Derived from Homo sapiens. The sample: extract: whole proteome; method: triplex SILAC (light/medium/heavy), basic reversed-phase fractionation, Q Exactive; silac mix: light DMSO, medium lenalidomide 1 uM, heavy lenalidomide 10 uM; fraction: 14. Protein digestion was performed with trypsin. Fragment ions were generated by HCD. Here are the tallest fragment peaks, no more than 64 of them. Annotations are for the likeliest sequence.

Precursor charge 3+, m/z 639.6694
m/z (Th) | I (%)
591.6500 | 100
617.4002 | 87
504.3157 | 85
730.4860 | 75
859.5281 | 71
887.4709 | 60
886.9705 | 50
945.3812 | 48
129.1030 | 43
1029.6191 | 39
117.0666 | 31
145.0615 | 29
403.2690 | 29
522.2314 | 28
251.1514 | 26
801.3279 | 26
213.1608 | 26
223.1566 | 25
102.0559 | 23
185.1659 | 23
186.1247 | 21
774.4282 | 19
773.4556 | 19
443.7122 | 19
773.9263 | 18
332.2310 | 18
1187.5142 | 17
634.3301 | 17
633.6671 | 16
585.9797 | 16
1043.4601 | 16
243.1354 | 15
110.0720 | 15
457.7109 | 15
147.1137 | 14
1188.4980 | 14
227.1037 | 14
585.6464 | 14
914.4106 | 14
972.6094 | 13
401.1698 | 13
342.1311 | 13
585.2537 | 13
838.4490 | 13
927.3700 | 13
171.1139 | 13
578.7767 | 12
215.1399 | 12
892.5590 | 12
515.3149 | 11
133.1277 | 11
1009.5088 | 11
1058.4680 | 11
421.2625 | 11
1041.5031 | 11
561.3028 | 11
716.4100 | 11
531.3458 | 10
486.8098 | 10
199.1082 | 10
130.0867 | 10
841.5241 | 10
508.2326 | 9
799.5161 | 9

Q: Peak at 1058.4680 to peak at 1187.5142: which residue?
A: Observed 129.0462, residue mass 129.0426, matched to glutamate (E).

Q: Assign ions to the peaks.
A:
y1 +K: 147.1137
y3 +GK: 332.2310
y4 +A: 403.2690
y5 +T: 504.3157
y6 +L: 617.4002
y7 +L: 730.4860
y8 +E: 859.5281
y9 +I: 972.6094
y9 2+: 486.8098
y13 2+: 716.4100
y14 2+ +D: 773.9263
y15 2+ +E: 838.4490
y16 2+ +P: 886.9705
y16 3+: 591.6500
b2 +GS: 145.0615
b9: 945.3812
b10 +I: 1058.4680
b11 +E: 1187.5142
y1-H2O: 129.1030
y1-NH3: 130.0867
y8-H2O: 841.5241
y8-H2O 2+: 421.2625
b9-H2O: 927.3700
b11-H2O 2+: 585.2537
a2: 117.0666
parent-H2O 3+: 633.6671
int(GK): 186.1247
int(PE-CO): 199.1082
int(LT): 215.1399
int(PE): 227.1037
int(EI): 243.1354
int(PED): 342.1311
imm. E: 102.0559
y14 2+ 13C: 774.4282
y16 2+ 13C: 887.4709

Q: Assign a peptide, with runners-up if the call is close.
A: GSPEDKDSEIELLTAGKK (confidence 0.99)